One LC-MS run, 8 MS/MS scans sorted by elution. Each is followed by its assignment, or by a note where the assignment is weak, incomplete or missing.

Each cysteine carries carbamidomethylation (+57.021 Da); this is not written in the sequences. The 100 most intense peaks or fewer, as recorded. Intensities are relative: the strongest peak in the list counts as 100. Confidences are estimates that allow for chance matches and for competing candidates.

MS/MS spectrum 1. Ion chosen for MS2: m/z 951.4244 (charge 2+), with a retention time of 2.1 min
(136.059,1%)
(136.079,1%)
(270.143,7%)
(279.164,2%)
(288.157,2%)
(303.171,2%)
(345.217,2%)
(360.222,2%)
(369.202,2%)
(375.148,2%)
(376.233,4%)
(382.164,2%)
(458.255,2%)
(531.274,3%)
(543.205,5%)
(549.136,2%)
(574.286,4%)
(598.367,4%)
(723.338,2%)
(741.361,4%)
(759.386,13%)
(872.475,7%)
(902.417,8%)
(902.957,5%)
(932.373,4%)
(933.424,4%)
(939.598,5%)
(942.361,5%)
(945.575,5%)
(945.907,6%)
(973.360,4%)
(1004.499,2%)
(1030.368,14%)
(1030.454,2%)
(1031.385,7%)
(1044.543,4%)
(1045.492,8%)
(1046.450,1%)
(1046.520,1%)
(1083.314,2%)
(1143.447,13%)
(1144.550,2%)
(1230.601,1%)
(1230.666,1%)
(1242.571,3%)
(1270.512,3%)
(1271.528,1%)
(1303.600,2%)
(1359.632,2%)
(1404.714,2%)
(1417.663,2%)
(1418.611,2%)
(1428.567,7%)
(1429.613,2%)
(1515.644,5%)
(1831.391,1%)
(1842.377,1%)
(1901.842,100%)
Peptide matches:
1) TSVVSGEVIGDGEESS(ph)AAK [0.60]
2) TSVVSGEVIGDGEES(ph)SAAK [0.40]
Peaks accounted for (best match): b3-H2O at 270.143 | b3 at 288.157 | b6 at 531.274 | y6-H3PO4 at 574.286 | b8 at 759.386 | b9 at 872.475 | p-H3PO4 2+ at 902.417 | y9 at 973.360 | y10 at 1030.368 | b11 at 1044.543 | y11-H3PO4 at 1045.492 | y11 at 1143.447 | y12-H3PO4 at 1144.550 | b13 at 1230.601 | b14 at 1359.632 | y15-H3PO4 at 1417.663 | y14 at 1428.567 | y15 at 1515.644 | p at 1901.842

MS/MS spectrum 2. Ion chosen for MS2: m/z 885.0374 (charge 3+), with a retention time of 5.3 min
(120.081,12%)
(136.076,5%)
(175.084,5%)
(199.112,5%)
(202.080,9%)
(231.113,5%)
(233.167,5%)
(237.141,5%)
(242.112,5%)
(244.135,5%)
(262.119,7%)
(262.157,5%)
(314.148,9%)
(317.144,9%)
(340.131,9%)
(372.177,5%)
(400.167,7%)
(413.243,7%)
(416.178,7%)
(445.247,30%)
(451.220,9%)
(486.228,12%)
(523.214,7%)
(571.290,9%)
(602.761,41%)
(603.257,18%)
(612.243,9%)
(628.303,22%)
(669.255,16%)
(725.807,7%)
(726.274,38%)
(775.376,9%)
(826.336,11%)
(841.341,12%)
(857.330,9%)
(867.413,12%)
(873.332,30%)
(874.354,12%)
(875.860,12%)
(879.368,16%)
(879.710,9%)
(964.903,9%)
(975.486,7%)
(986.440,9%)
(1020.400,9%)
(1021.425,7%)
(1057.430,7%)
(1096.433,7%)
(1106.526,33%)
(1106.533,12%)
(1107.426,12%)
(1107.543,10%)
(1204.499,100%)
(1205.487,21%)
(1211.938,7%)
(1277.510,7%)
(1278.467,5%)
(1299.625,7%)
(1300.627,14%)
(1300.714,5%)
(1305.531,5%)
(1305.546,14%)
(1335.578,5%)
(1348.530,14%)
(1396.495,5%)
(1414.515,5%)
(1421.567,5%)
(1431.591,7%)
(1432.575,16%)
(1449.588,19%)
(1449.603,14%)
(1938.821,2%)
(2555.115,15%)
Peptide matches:
1) NSSSFFGNSSFDATPSFFGGS(ph)PGGSK [0.85]
PTMs: phosphorylation on S21
Calculated mass: 2652.0806 Da
Peaks accounted for: Imm-F at 120.081 | b2 at 202.080 | int(FGG) at 262.119 | y5 at 445.247 | b5 at 523.214 | y7-H3PO4 at 571.290 | y12 2+ at 602.761 | y12 2+ isotope at 603.257 | y6 at 612.243 | y8-H3PO4 at 628.303 | y7 at 669.255 | y8 at 726.274 | y9-H3PO4 at 775.376 | b8 at 841.341 | y9 at 873.332 | p-NH3 3+ at 879.368 | y10 at 1020.400 | y21-NH3 2+ at 1057.430 | y12-H3PO4 at 1106.526 | y11 at 1107.426 | y12 at 1204.499 | b12 at 1277.510 | y13 at 1305.546 | b13 at 1348.530 | b14-H2O at 1431.591 | b14-NH3 at 1432.575 | b14 at 1449.588

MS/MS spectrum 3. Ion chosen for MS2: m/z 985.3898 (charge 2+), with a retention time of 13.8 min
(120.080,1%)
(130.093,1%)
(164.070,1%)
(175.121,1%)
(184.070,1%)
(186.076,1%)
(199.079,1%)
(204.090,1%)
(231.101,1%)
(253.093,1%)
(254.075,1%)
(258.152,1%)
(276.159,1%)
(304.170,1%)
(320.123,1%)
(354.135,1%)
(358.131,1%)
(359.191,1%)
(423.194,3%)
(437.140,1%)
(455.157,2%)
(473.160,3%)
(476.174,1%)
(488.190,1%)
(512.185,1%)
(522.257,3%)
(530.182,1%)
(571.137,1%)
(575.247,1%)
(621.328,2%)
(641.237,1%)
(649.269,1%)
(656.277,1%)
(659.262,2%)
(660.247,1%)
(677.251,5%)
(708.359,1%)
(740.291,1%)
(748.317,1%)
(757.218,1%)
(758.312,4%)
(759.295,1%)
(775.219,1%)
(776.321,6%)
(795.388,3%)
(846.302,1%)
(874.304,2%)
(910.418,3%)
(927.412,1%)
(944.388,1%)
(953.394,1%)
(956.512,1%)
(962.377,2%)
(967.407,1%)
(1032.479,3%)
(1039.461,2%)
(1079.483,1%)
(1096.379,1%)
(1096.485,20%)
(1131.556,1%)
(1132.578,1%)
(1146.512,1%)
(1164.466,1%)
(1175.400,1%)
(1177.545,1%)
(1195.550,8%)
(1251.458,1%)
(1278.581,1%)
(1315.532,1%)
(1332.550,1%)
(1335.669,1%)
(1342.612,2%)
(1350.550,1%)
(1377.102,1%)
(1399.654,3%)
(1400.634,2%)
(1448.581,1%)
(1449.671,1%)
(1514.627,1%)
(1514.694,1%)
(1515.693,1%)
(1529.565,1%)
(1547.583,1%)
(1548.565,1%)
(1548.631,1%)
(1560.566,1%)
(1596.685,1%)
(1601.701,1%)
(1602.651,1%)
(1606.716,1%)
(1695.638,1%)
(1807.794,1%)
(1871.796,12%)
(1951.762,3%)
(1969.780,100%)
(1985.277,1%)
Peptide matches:
1) GS(ph)GSSDGFVGEDSSVVM(ox)EK [0.50]
2) GSGS(ph)SDGFVGEDSSVVM(ox)EK [0.45]
Peaks accounted for (best match): Imm-F at 120.080 | b3-H3PO4 at 184.070 | y2 at 276.159 | int(DGF) at 320.123 | b5-H3PO4 at 358.131 | y3-CH4SO at 359.191 | y3 at 423.194 | b6-H3PO4 at 473.160 | y4 at 522.257 | b7-H3PO4 at 530.182 | b6 at 571.137 | y5 at 621.328 | b8-H3PO4 at 677.251 | y6 at 708.359 | b8-H2O at 757.218 | b8 at 775.219 | b9-H3PO4 at 776.321 | y7 at 795.388 | a9 at 846.302 | b9 at 874.304 | y8 at 910.418 | p-CH4SO 2+ at 953.394 | b11-H3PO4 at 962.377 | y10-CH4SO at 1032.479 | y9 at 1039.461 | y10 at 1096.485 | y11-CH4SO at 1131.556 | b13-H3PO4 at 1164.466 | b12 at 1175.400 | y11-H2O at 1177.545 | y11 at 1195.550 | b14-H3PO4 at 1251.458 | y12 at 1342.612 | b15-H3PO4 at 1350.550 | y13 at 1399.654 | y14 at 1514.694 | y14 isotope at 1515.693 | b16-H2O at 1529.565 | b16 at 1547.583 | y15 at 1601.701 | p at 1969.780

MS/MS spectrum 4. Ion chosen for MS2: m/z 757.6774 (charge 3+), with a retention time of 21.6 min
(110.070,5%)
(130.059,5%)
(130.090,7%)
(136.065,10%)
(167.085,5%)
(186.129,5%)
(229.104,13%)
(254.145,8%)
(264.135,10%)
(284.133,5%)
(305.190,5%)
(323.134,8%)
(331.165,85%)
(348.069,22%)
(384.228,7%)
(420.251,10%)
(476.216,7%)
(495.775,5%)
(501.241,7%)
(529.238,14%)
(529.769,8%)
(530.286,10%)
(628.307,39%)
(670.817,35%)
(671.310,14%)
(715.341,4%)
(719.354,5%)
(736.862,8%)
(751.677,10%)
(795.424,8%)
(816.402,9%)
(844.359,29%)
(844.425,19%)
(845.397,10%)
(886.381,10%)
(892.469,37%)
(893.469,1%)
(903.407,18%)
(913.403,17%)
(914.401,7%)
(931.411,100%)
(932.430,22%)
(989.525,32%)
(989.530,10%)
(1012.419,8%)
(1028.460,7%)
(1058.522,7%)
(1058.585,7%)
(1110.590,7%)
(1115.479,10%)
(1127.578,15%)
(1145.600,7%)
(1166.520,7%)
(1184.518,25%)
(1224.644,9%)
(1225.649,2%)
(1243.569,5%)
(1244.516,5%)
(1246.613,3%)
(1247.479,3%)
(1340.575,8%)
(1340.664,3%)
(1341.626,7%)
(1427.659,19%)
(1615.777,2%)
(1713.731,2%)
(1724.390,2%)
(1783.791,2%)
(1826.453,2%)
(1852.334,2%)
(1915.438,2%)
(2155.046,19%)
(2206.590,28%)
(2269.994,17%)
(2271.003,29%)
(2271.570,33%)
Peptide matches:
1) NREEVSESPSS(ph)PPIFDSSVK [0.80]
2) NREEVSESPS(ph)SPPIFDSSVK [0.15]
Peaks accounted for (best match): y4 at 420.251 | a4 at 501.241 | b4 at 529.238 | y10-H3PO4 2+ at 529.769 | b5 at 628.307 | y12 2+ at 670.817 | b6 at 715.341 | p-H2O 3+ at 751.677 | y7 at 795.424 | y8 at 892.469 | y8 isotope at 893.469 | b8-H2O at 913.403 | b8-H2O isotope at 914.401 | b8 at 931.411 | y9 at 989.530 | b9 at 1028.460 | b10 at 1115.479 | y11-H3PO4 at 1145.600 | b11-H3PO4 at 1184.518 | y11 at 1243.569 | y13 at 1427.659

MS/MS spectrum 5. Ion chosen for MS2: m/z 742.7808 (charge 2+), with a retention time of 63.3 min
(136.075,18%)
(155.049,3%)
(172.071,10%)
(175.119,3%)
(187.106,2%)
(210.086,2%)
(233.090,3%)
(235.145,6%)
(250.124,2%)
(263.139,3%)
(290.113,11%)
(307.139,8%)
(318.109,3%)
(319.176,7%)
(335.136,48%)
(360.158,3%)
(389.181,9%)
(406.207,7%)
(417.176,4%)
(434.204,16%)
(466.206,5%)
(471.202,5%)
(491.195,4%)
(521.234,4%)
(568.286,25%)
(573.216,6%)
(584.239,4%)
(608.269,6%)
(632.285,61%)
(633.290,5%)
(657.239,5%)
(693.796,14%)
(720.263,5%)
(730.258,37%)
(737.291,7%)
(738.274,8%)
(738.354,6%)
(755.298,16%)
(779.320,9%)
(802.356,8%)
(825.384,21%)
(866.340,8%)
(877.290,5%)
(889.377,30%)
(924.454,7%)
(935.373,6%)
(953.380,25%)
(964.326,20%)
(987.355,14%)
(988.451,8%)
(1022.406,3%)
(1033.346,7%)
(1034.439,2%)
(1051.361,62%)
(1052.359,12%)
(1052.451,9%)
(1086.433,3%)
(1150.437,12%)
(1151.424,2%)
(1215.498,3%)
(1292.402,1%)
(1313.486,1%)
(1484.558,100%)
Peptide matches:
1) GNYVSSM(ox)PS(ph)M(ox)GSR [0.95]
PTMs: oxidation on M7, phosphorylation on S9 and oxidation on M10
Calculated mass: 1483.5473 Da
Peaks accounted for: Imm-Y at 136.075 | b2 at 172.071 | y1 at 175.119 | int(VS) at 187.106 | int(YV-CO) at 235.145 | int(YV) at 263.139 | a3 at 307.139 | b3-NH3 at 318.109 | y3 at 319.176 | b3 at 335.136 | a4 at 406.207 | b4-NH3 at 417.176 | b4 at 434.204 | y4 at 466.206 | b5 at 521.234 | b6 at 608.269 | y6-H3PO4 at 632.285 | y6-H3PO4 isotope at 633.290 | y11 2+ at 657.239 | p-H3PO4 2+ at 693.796 | y6 at 730.258 | b7-H2O at 737.291 | b7-NH3 at 738.274 | b7 at 755.298 | y7-H3PO4 at 779.320 | y8-H3PO4 at 866.340 | y7 at 877.290 | y9-H3PO4 at 953.380 | y8 at 964.326 | y9-CH4SO at 987.355 | y9-H2O at 1033.346 | y9 at 1051.361 | y9 isotope at 1052.359 | y10-H3PO4 at 1052.451 | y10-CH4SO at 1086.433 | y10 at 1150.437 | y11-H3PO4 at 1215.498 | y11 at 1313.486 | p at 1484.558

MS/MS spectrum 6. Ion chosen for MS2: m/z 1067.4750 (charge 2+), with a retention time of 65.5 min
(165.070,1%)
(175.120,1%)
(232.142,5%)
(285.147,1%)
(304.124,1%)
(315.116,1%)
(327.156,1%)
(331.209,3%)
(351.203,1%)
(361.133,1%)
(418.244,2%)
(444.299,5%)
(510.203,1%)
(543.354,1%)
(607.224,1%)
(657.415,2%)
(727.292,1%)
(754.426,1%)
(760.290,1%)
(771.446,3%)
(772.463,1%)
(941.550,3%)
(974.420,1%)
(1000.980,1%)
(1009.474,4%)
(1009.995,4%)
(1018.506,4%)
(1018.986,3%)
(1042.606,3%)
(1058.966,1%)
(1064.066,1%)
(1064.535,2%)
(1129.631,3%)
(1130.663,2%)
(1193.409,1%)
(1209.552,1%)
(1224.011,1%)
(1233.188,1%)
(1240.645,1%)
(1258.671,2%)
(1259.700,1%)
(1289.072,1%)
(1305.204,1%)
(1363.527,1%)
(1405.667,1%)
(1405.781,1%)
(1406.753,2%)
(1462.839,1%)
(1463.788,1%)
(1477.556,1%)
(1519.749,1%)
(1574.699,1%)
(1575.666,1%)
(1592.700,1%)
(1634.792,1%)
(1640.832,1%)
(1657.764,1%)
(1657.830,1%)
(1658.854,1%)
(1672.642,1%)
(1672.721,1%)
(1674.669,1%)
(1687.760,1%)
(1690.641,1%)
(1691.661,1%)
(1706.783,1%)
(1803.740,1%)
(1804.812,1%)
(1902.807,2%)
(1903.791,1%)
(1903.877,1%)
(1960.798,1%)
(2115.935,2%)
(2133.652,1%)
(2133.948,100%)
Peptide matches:
1) GESSSS(ph)GGFESTGLNNVIVGR [0.30]
2) GESSS(ph)SGGFESTGLNNVIVGR [0.30]
3) GESS(ph)SSGGFESTGLNNVIVGR [0.25]
4) GES(ph)SSSGGFESTGLNNVIVGR [0.15]
Peaks accounted for (best match): y1 at 175.120 | y2 at 232.142 | y3 at 331.209 | b4 at 361.133 | y4 at 444.299 | y5 at 543.354 | y6 at 657.415 | y7-NH3 at 754.426 | y7 at 771.446 | y9 at 941.550 | p-H3PO4 2+ at 1018.506 | y10 at 1042.606 | p-NH3 2+ at 1058.966 | y11 at 1129.631 | b12 at 1193.409 | y12-H2O at 1240.645 | y12 at 1258.671 | b14 at 1363.527 | b15 at 1477.556 | b17-H3PO4 at 1592.700 | b17-H2O at 1672.642 | b17 at 1690.641 | b18 at 1803.740 | b19-H3PO4 at 1804.812 | b19 at 1902.807 | p at 2133.948

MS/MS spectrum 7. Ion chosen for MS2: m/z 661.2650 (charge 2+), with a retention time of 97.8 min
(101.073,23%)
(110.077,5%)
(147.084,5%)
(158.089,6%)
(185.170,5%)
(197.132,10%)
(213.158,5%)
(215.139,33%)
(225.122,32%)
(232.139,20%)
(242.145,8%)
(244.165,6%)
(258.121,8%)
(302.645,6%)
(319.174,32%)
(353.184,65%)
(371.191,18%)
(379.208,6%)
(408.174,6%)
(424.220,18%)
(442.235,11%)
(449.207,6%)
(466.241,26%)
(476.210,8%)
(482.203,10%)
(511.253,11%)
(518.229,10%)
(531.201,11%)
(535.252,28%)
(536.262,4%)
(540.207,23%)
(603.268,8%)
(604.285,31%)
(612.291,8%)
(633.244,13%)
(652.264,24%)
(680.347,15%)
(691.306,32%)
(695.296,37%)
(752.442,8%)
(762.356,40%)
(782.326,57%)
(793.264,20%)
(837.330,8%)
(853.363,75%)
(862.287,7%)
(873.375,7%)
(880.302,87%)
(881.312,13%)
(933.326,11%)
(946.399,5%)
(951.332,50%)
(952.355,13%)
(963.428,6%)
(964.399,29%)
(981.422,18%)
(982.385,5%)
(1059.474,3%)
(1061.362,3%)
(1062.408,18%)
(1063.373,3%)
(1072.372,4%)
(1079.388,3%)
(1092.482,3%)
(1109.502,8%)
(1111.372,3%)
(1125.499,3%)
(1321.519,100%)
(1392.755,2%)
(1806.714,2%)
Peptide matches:
1) ELQASCS(ph)FSGR [0.99]
PTMs: phosphorylation on S7
Calculated mass: 1320.5170 Da
Peaks accounted for: a2 at 215.139 | b2-H2O at 225.122 | y2 at 232.139 | y3 at 319.174 | b3-H2O at 353.184 | b3 at 371.191 | b4-H2O at 424.220 | b4 at 442.235 | y4-NH3 at 449.207 | y4 at 466.241 | b5-H2O at 511.253 | y9-H2O 2+ at 531.201 | y5-H3PO4 at 535.252 | y9 2+ at 540.207 | y5 at 633.244 | p-H2O 2+ at 652.264 | y6-H3PO4 at 695.296 | y7-H3PO4 at 782.326 | y6 at 793.264 | y8-H3PO4 at 853.363 | y7-H2O at 862.287 | y7 at 880.302 | y7 isotope at 881.312 | y8-H2O at 933.326 | y8 at 951.332 | y9-H3PO4 at 981.422 | b9-H2O at 1072.372 | y9 at 1079.388 | p at 1321.519

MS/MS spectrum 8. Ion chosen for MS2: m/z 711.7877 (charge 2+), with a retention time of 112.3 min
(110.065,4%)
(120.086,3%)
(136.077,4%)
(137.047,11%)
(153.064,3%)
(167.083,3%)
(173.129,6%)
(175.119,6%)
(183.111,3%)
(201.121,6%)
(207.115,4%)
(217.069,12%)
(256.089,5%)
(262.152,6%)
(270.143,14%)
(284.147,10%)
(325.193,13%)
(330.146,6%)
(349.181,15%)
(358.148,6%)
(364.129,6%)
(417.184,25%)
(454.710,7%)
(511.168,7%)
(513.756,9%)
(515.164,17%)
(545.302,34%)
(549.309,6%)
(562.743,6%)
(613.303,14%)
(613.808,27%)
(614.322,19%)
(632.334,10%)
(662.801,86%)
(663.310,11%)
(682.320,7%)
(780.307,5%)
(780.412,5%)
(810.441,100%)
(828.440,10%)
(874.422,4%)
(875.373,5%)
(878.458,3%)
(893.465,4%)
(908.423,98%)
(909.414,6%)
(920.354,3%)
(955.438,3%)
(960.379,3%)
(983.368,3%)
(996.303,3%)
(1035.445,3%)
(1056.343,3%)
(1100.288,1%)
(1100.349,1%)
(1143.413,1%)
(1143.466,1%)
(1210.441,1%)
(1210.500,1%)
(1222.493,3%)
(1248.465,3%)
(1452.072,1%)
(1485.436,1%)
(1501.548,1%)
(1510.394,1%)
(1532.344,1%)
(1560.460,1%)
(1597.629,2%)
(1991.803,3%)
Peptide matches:
1) SIS(ph)M(ox)PVS(ph)PVSSR [0.98]
PTMs: phosphorylation on S3, oxidation on M4 and phosphorylation on S7
Calculated mass: 1421.5663 Da
Peaks accounted for: a2 at 173.129 | y1 at 175.119 | b2-H2O at 183.111 | b2 at 201.121 | y2 at 262.152 | b3-H3PO4 at 270.143 | y3 at 349.181 | int(PVS(ph)) at 364.129 | b4-H3PO4 at 417.184 | y8 2+ at 454.710 | b4 at 515.164 | y5 at 545.302 | y10-H3PO4 2+ at 562.743 | b6-H3PO4 at 613.303 | y6-H3PO4 at 614.322 | p-H3PO4 2+ at 662.801 | b7-H3PO4 at 780.307 | y8-H3PO4 at 810.441 | y8 at 908.423 | b10-H2O at 1143.413 | b11 at 1248.465

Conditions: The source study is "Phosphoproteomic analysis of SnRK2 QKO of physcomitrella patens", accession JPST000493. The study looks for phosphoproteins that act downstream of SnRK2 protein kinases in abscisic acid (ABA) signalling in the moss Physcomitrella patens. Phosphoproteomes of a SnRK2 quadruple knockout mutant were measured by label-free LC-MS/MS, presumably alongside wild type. Protease used: trypsin. The measurements were made on TripleTOF 5600.